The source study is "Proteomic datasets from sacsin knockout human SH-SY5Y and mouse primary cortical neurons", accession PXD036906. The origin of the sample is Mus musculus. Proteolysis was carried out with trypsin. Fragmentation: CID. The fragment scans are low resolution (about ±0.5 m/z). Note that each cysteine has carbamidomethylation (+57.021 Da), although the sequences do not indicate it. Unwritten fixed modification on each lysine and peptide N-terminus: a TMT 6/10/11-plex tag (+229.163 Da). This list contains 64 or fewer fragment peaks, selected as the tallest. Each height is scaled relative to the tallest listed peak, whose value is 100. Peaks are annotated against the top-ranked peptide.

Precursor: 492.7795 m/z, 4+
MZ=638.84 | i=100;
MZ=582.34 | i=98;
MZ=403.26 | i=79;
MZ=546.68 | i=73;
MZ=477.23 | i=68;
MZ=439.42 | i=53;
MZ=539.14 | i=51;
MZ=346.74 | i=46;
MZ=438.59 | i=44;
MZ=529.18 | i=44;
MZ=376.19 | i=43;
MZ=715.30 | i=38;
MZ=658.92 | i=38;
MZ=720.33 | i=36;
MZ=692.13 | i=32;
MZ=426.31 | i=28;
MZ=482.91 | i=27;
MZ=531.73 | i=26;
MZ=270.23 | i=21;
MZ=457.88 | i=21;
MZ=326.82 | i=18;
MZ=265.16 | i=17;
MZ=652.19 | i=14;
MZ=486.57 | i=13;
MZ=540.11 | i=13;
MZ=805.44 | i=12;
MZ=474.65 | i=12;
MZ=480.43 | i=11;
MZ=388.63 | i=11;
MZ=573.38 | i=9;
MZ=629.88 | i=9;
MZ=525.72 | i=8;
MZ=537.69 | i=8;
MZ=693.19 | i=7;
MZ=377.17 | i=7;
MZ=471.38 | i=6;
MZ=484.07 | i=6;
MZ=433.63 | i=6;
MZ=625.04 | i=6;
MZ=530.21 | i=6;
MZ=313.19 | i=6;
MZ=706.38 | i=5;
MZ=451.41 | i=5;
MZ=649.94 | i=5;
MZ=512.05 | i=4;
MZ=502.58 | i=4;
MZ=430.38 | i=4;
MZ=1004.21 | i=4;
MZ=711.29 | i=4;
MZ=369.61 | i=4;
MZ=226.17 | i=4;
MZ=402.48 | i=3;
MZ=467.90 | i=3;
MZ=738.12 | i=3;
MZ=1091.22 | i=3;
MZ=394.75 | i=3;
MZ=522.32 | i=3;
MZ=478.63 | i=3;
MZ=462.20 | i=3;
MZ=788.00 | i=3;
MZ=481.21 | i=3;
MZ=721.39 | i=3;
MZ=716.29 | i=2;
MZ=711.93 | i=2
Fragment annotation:
| m/z | ion |
|---|---|
| 265.16 | b3++ |
| 270.23 | y2++ |
| 326.82 | y3++ |
| 376.19 | y1 |
| 377.17 | y1 M+1 |
| 438.59 | b6++ |
| 457.88 | b2 |
| 482.91 | y6++ |
| 502.58 | b7++ |
| 512.05 | b3-NH3 |
| 529.18 | b3 |
| 530.21 | b3 M+1 |
| 539.14 | y2 |
| 540.11 | y2 M+1 |
| 546.68 | y7++ or b8++ |
| 573.38 | y8-H2O++ |
| 582.34 | y8++ |
| 629.88 | y9-H2O++ |
| 638.84 | y9++ |
| 652.19 | y3 |
| 658.92 | b10++ |
| 692.13 | b4 |
| 693.19 | b4 M+1 |
| 706.38 | b11-H2O++ |
| 715.30 | b11++ |
| 720.33 | y10++ |
| 805.44 | b5 |
| 1004.21 | b7 |
| 1091.22 | b8 |
Possible identities:
1) NNAYLAQSPQLYK, almost certain
Modifications: only the fixed ones
Molecular formula: C84[13C]8H144N20[15N]2O25
Precursor mass error: +0.3 ppm
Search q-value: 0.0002
Protein: Aspartate--tRNA ligase, cytoplasmic (Dars1, Q922B2)
Residues: 242-254
Observed mass: 1967.089 Da